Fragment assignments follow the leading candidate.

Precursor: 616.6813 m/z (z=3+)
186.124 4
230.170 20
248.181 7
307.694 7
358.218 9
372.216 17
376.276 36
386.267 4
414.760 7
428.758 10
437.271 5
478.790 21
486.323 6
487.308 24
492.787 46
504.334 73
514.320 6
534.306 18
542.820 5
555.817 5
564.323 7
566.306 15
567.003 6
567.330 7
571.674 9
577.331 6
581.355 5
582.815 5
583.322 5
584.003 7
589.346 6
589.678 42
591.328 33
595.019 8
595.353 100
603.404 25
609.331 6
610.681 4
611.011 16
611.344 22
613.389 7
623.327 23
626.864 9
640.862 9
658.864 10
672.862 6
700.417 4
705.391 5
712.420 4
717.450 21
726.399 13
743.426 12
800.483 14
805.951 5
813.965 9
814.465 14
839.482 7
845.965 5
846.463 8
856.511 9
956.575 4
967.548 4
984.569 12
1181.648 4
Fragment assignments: y1 at 376.276, y2 at 504.334, y3 at 603.404, y4 at 717.450, b3^2 at 307.694, b4 at 743.426, b4^2 at 372.216, b5 at 856.511, b5^2 at 428.758, b6 at 984.569, b6^2 at 492.787, b7^2 at 566.306, b8^2 at 623.327, b9^2 at 672.862, y2-H2O at 486.323, y2-NH3 at 487.308, y4-NH3 at 700.417, y5-CH4SO at 800.483, b4-NH3 at 726.399, b5-NH3 at 839.482, b6-NH3 at 967.548, b8-CH4SO at 1181.648, a6 at 956.575, precursor-CH4SO^3 at 595.353, precursor-H2O^3 at 610.681, precursor-NH3^3 at 611.011, intact tag at 230.170, precursor-NH3^3 iso1 at 611.344
Putative peptide: [TMT6plex]-RVEELQM[Oxidation]NVQK[TMT6plex]
Probability correct: 90%
Formula: C73[13C]8H140N20[15N]2O24S | Calculated monoisotopic mass: 1847.0341 Da | Precursor error: -6.5 ppm | Intensity explained: 63% | Cleavages seen: 8 of 10 | Protein match: Small ribosomal subunit protein uS3c (rps3, P56798) | Residues: 91-101 | Residues the ladder does not order: R1-E3

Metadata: Taxonomy: Arabidopsis thaliana. Conditions of this sample: material: seedling. Digestion protease: trypsin. For these measurements the instrument was Q Exactive and fragmentation was done by HCD.